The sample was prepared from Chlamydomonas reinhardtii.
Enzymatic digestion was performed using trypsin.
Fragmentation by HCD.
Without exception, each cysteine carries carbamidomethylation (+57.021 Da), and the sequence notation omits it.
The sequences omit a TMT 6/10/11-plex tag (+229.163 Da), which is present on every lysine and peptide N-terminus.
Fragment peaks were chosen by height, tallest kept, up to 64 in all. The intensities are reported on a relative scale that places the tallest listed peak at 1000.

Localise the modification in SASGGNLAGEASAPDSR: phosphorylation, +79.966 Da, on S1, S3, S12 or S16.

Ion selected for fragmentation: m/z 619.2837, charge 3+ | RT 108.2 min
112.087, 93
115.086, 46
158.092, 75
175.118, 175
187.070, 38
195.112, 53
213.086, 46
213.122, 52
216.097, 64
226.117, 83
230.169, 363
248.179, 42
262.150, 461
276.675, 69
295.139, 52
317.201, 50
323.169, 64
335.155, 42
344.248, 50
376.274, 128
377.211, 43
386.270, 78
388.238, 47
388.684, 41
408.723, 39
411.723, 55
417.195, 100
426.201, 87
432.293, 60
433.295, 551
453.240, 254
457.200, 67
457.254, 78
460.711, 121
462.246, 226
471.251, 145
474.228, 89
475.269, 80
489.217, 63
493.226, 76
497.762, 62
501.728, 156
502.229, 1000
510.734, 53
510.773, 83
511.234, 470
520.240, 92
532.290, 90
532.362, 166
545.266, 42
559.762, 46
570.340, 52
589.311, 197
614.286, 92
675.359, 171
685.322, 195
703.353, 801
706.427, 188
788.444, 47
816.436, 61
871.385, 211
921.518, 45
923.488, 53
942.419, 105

SASGGNLAGEAS(+79.97)APDSR, modified at S12. Compatible with y2 at 262.150, y4 at 474.228 and y5 at 545.266: S12. Not compatible: S16. When tested against b4 at 532.290, b5 at 589.311 and b6 at 703.353, the placement at S12 holds and the placement at S3 does not. The ion evidence from b4 at 532.290, b5 at 589.311 and b6 at 703.353 matches a modified S12 and not a modification on S1.

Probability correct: 99%
Fragment annotation: y1 +R at 175.118; y2 +S at 262.150; y4 +PD at 474.228; y5 +A at 545.266; b1 +S at 317.201; b2 +A at 388.238; b3 +S at 475.269; b4 +G at 532.290; b5 +G at 589.311; b6 +N at 703.353; b7 +L at 816.436; y1-17 at 158.092; y4-17 at 457.200; y6-98 at 614.286; y7-98 at 685.322; y9-98 at 871.385; y10-98 at 942.419; b3-18 at 457.254; a6 at 675.359; a7 at 788.444; internal ASG at 216.097; imm. R-17 at 112.087; intact tag at 230.169